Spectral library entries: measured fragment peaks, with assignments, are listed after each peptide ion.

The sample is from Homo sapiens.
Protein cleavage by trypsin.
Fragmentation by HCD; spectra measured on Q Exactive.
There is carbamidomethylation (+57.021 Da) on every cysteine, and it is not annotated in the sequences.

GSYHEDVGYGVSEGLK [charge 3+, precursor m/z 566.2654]
110.072 22 imm H
119.049 8
120.081 9
129.102 33 y1-H2O
130.086 15 y1-NH3
136.076 100 imm Y
143.118 3 internal GL-CO
147.113 20 y1
157.097 2 internal VG
158.093 2
171.112 2 internal GL
175.119 15
186.124 2
187.108 2 internal VS
193.097 23 internal GY-CO
195.074 2
197.128 2
199.108 6
214.155 2
217.082 7 internal SE
221.092 6 internal GY
227.102 6
237.134 5
247.144 3
259.154 5
260.197 5 y2
267.109 2 internal HE
273.133 2 internal YH-CO
274.102 14 internal SEG
292.094 2
300.168 6
301.130 3 internal YH
303.213 6
308.681 2
317.217 22 y3
332.207 7
350.217 2
359.192 5
371.208 2
372.154 2
380.666 6
382.135 2 internal HED
387.188 4 internal SEGL
404.149 8
425.263 2
428.248 2 y4-H2O
496.300 5
515.284 2 y5-H2O
533.292 34 y5
547.333 2
595.370 3
596.364 2
631.351 3
632.362 6 y6
671.240 2 b6-H2O
689.261 4 b6
689.379 32 y7
744.435 2
746.272 2
807.289 2
822.468 4
826.394 2
827.342 2 b8-H2O
845.350 5 b8
Confidence in the match: 98%

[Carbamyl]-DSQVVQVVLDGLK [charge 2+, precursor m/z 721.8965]
114.996 2
120.081 7
124.215 2
129.066 4
129.102 27 y1-H2O
130.086 16 y1-NH3
131.045 19 a1
136.075 4
143.118 3
147.113 25 y1
157.061 4
157.098 23
159.040 53 b1
181.061 4
182.128 4
183.112 8
185.056 7
198.088 17 internal SQ-H2O
199.073 3
199.180 4
200.068 3
200.138 7 internal QV-CO
201.828 3
202.083 6
203.066 6
210.051 5
216.098 58 internal SQ
226.082 4
227.077 15
228.062 26 b2-H2O
228.134 23 internal QV
229.117 4 internal LD
245.088 47
246.072 16 b2
270.146 5
270.181 21
282.182 4
286.138 6 internal LDG
309.191 3
310.177 3
313.114 56
315.167 15 internal SQV
317.219 42 y3
327.202 16 internal QVV
331.124 9
338.109 26
341.218 7
353.218 4
356.120 100 b3-H2O
369.179 4
374.130 47 b3
395.264 4
414.233 5 y4-H2O
432.247 19 y4
455.184 4 b4-H2O
473.199 41 b4
545.329 21 y5
553.255 4
588.014 4
644.394 28 y6
743.465 17 y7
756.877 17
854.505 8 y8-NH3
970.587 24 y9
Confidence in the match: 90%